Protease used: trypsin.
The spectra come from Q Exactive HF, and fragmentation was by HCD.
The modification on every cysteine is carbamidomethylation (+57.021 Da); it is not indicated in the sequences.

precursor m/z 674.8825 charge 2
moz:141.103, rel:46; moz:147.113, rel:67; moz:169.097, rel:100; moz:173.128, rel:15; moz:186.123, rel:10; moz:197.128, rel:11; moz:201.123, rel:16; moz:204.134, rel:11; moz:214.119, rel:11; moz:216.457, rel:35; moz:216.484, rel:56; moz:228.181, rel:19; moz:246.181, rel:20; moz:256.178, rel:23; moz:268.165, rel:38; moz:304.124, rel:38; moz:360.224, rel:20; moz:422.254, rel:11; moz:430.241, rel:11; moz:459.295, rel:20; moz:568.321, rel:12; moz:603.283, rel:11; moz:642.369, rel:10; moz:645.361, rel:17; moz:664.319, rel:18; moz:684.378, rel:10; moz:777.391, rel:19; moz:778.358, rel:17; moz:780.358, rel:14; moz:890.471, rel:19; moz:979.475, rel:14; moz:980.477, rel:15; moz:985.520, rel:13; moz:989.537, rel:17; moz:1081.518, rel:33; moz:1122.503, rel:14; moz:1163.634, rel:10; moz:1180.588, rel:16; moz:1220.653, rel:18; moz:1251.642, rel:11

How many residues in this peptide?
12 residues.

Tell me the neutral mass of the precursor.
Evaluating 2 × (m/z − 1.00728) gives 1347.750 Da.

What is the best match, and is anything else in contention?
KGSYNNIIVNVK
Posterior probability: 99%

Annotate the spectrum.
y1 = 147.113, b2-NH3 = 169.097, b2 = 186.123, y2 = 246.181, y3 = 360.224, y4 = 459.295, b7 = 777.391, b8 = 890.471, b9 = 989.537, y10 = 1163.634, y11 = 1220.653

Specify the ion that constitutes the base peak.
The signal at m/z 169.097 corresponds to b2-NH3, namely the first 2 residues (KG), charge 1+ after loss of ammonia.